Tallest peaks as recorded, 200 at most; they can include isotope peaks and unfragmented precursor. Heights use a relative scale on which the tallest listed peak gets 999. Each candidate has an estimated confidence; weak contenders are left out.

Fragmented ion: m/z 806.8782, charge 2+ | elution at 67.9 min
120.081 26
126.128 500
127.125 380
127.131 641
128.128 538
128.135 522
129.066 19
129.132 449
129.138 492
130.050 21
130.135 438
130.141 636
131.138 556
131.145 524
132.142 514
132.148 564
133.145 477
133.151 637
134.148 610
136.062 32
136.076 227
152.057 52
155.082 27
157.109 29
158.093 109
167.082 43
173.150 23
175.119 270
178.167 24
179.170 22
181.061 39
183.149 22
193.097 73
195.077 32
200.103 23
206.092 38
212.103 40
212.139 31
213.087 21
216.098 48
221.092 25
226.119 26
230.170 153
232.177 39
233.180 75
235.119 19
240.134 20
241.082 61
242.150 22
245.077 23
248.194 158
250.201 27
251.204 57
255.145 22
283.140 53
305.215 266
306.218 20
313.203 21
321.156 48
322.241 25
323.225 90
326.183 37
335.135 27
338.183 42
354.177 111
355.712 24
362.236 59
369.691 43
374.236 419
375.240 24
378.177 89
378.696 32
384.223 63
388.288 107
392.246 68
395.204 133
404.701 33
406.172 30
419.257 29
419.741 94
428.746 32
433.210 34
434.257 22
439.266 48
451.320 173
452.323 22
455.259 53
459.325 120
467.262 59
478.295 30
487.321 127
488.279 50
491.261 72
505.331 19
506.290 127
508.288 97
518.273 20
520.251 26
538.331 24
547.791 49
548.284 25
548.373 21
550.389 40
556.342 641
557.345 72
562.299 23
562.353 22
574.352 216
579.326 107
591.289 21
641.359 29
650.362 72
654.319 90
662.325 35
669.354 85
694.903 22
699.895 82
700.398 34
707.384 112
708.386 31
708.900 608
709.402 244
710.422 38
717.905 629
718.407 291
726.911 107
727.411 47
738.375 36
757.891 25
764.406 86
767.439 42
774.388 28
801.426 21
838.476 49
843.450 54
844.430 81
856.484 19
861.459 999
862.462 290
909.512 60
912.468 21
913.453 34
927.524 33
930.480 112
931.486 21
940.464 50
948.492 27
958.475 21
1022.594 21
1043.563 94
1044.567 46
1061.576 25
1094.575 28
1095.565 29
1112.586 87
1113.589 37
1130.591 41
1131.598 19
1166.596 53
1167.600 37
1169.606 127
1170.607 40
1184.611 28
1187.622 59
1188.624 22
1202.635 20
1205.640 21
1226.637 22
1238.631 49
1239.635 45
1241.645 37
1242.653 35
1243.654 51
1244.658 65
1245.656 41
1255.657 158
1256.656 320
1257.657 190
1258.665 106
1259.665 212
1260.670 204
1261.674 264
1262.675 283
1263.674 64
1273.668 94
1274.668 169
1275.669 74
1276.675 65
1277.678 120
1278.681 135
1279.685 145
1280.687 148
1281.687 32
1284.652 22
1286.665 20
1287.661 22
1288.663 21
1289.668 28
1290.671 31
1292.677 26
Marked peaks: {"175.119": "y1+ +R", "338.183": "y2+ +Y", "395.204": "y3+ +G", "508.288": "y4+ +L", "579.326": "y5+ +A", "650.362": "y6+ +A", "707.384": "y7+ +G", "764.406": "y8+ +G", "861.459": "y9+ +P", "157.109": "y1-H2O+", "158.093": "y1-NH3+", "321.156": "y2-NH3+", "378.177": "y3-NH3+", "491.261": "y4-NH3+", "562.299": "y5-NH3+", "844.430": "y9-NH3+", "930.480": "y10-H3PO4+", "1043.563": "y11-H3PO4+", "487.321": "b2-H3PO4+", "654.319": "b3-H3PO4+", "757.891": "precursor-H3PO4++", "200.103": "GAA internal", "212.103": "PGG internal", "242.150": "ALG internal", "283.140": "PGGA internal", "354.177": "PGGAA internal", "467.262": "PGGAAL internal", "136.076": "Y immonium", "305.215": "tag ion", "126.128": "tag reporter", "127.125": "tag reporter", "127.131": "tag reporter", "128.128": "tag reporter", "128.135": "tag reporter", "129.132": "tag reporter", "129.138": "tag reporter", "130.135": "tag reporter", "130.141": "tag reporter", "131.138": "tag reporter", "131.145": "tag reporter", "132.142": "tag reporter", "132.148": "tag reporter", "133.145": "tag reporter", "133.151": "tag reporter", "134.148": "tag reporter", "306.218": "tag ion iso1", "708.386": "y7+ iso1", "862.462": "y9+ iso1", "931.486": "y10-H3PO4+ iso1", "1044.567": "y11-H3PO4+ iso1"}
Leading candidate: (tmtpro)-S(ph)LS(ph)PGGAALGYR (99%)
Calculated monoisotopic mass: 1611.7384 Da
Error: +2.1 ppm
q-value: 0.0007
Protein: RNA-binding protein 15 (Rbm15, Q0VBL3)
Protein positions: 291-302
Neutral mass: 1611.742 Da

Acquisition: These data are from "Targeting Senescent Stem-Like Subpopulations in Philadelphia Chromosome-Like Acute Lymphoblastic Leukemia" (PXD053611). Sample source (organism): Mus musculus. Cells were lysed, digested, desalted and labelled with TMT16, then pooled. The pool was separated by high-pH HPLC into 40 fractions concatenated to 20. Phosphopeptides were enriched with TiO2 and analysed on a Q Exactive HF. The sample: run type: fraction series; material: leukemia cells from xenograft; health: CRLF2-rearranged Ph-like B-cell acute lymphoblastic leukemia; treatment: ruxolitinib in vivo; extract: TiO2 phosphopeptide enrichment; mixed channels: ruxolitinib 0, 3, 7, 28, 56 days in two xenograft models; fraction: 5. The proteins were cleaved with trypsin. The instrument in this experiment was Q Exactive HF; ions were fragmented by HCD.